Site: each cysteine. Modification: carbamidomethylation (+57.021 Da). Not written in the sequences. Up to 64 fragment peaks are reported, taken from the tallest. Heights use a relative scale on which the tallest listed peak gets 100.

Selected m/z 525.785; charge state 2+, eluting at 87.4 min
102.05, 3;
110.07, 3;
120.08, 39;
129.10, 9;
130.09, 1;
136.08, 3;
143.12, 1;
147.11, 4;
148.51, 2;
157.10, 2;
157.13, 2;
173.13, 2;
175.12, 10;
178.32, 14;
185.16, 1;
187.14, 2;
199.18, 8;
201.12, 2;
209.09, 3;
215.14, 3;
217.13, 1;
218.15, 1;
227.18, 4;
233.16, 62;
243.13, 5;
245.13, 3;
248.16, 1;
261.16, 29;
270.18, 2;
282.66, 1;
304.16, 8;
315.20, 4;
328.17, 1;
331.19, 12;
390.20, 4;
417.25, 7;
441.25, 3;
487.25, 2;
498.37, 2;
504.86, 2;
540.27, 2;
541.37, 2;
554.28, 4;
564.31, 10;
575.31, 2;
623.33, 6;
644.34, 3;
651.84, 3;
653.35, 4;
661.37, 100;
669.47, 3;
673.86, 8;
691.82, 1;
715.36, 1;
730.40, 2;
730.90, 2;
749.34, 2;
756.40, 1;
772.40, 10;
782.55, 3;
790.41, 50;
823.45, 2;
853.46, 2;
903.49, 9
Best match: FIEPFIER
ID confidence: likely
Competing matches: FLEPFIER (long shot)
Mass alone cannot separate the I and L versions.
Measured neutral mass: 1049.555 Da
Peak assignments, assuming the first:
102.05 → imm(E)
120.08 → imm(F)
175.12 → y1+
215.14 → int IE-CO
217.13 → int PF-CO
233.16 → a2+
243.13 → int IE
245.13 → int PF
261.16 → b2+
282.66 → y4++
304.16 → y2+
331.19 → y5++
390.20 → b3+
417.25 → y3+
487.25 → b4+
564.31 → y4+
644.34 → y5-NH3+
661.37 → y5+
772.40 → y6-H2O+
790.41 → y6+
903.49 → y7+

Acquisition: Sample conditions: organism: Homo sapiens; method: Orbitrap Fusion Lumos, trypsin digest, EThcD. enzyme=trypsin. Fragmentation was done with HCD.